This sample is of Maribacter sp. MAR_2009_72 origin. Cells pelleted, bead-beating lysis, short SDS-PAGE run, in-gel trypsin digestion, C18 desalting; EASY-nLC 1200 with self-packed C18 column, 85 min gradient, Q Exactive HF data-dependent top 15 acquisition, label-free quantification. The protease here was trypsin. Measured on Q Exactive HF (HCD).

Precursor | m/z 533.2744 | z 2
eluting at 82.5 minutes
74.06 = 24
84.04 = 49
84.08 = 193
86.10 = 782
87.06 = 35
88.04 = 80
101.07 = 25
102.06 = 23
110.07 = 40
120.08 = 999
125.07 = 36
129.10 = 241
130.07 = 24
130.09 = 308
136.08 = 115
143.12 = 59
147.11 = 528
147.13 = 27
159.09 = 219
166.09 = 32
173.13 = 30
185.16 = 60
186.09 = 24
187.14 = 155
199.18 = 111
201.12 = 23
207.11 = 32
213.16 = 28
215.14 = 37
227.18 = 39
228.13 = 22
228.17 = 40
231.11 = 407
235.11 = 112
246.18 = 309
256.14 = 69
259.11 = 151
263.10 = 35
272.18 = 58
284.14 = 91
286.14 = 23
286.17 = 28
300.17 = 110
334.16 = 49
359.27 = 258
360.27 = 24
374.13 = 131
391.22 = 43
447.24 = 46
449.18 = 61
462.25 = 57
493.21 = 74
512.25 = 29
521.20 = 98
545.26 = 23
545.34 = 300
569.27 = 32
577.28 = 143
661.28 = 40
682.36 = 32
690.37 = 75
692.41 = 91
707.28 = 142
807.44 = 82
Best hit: [Gln->pyro-Glu]-QFDFWLVK
Confidence: 0.99
PTMs: cyclisation to pyroglutamate on the N-terminus; Bond coverage: 6 of 7; Order not shown by the fragments: Q1-F2
Fragment ions:
m/z 120.08: Imm-F
m/z 86.10: Imm-L/I
m/z 147.11: y1
m/z 231.11: a2
m/z 246.18: y2
m/z 130.09: y1-17
m/z 545.34: y4
m/z 359.27: y3
m/z 129.10: y1-18
m/z 159.09: Imm-W
m/z 84.08: Imm-K-17
m/z 259.11: b2
m/z 707.28: b5
m/z 374.13: b3
m/z 235.11: FD-28 internal
m/z 300.17: WL internal
m/z 521.20: b4
m/z 692.41: y5
m/z 807.44: y6
m/z 88.04: Imm-D
m/z 493.21: a4
m/z 449.18: DFW internal
m/z 185.16: LV-28 internal
m/z 272.18: WL-28 internal
m/z 84.04: a1
m/z 334.16: FW internal
m/z 447.24: FWL internal
m/z 228.17: y2-18
m/z 263.10: FD internal
m/z 213.16: LV internal
m/z 101.07: Imm-Q